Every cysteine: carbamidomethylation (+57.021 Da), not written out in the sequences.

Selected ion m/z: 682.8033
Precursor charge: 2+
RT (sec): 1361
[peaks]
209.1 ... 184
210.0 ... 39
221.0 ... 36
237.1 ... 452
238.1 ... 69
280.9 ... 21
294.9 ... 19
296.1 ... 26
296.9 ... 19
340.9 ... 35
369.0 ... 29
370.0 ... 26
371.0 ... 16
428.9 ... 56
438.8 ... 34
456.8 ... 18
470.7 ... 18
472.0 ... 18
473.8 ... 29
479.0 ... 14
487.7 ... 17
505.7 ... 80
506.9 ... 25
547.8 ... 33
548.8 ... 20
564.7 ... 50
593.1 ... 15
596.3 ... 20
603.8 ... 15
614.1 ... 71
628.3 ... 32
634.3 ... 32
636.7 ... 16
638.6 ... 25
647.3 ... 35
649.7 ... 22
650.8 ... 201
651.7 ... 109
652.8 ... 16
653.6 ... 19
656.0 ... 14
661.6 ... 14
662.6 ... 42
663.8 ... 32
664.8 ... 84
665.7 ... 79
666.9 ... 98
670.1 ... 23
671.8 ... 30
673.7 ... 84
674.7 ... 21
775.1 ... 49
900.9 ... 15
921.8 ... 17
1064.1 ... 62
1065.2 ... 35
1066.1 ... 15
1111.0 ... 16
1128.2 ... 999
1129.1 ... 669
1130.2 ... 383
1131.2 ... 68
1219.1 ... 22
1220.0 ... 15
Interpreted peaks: a2 209.1 | b2 237.1 | y9 2+ 564.7 | b5 628.3 | p-H2O 2+ 673.7 | y9 1128.2 | y9 13C 1129.1
Ranking: {"HVPMYEEM(ox)ANK": "85%", "anything else": "15%"}
Modifications: oxidation on M8
Elemental formula: C58H89N15O19S2
Mass error: +1.5 ppm
Intensity explained: 50%
Precursor neutral mass: 1363.592 Da

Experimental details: Untargeted LC-MS runs of samples labelled Opuntia (prickly pear cactus), in two groups coded E and EndoR that were acquired on different occasions. The protein sample was treated with trypsin for digestion. Fragmentation | CID. Fragment masses are of low resolution, good to about 0.5 m/z.